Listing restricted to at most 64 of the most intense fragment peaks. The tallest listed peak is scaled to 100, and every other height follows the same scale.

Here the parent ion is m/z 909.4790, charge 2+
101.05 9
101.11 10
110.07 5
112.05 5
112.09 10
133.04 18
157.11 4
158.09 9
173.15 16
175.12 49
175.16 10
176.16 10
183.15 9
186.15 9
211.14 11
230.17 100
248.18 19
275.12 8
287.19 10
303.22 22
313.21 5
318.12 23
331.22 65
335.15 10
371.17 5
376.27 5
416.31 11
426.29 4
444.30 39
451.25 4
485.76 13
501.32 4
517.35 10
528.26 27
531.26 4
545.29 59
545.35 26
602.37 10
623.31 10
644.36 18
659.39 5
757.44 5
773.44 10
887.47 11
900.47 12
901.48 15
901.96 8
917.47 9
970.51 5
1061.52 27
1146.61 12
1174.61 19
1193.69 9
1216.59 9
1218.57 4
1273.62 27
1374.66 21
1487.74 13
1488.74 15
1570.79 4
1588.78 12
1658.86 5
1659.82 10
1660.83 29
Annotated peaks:
230.17	whole tag
331.22	b1+
545.29	y4+
175.12	y1+
444.30	b2+
1061.52	b8+
1273.62	y11+
528.26	y4-NH3+
545.35	b3+
318.12	y2-NH3+
303.22	a1+
1374.66	y12+
1174.61	b9+
644.36	y5+
133.04	immonium C(cam)
1488.74	y13+ isotope
1487.74	y13+
900.47	precursor-H2O++
1146.61	a9+
211.14	int(PI)
416.31	a2+
112.09	immonium R-NH3
602.37	b4+
335.15	y2+
773.44	b6+
517.35	a3+
917.47	y7+
1216.59	y10+
183.15	int(PI-CO)
158.09	y1-NH3+
757.44	y6+
659.39	b5+
371.17	int(PIC(+57.02))
426.29	b2-H2O+
157.11	y1-H2O+
Sequences that fit:
1. (+229.16)-TLTGGNQC(+57.02)IVPIC(+57.02)R | 0.99
Formula: C73[13C]4H133N22[15N]O23S2; Intensity explained: 73%; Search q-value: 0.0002; Protein: Fibrillin-1 (FBN1, A0A669B268); Protein positions: 80-93; Species: Oreochromis niloticus; Precursor neutral mass: 1816.943 Da; Residues the ladder does not order: P11-I12

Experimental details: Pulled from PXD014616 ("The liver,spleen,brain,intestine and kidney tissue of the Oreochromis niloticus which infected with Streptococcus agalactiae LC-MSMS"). The biological source of the sample is Oreochromis niloticus niloticus. Experimental condition: fraction: 10. The digestion used trypsin. Instrument: Q Exactive; fragmentation: HCD.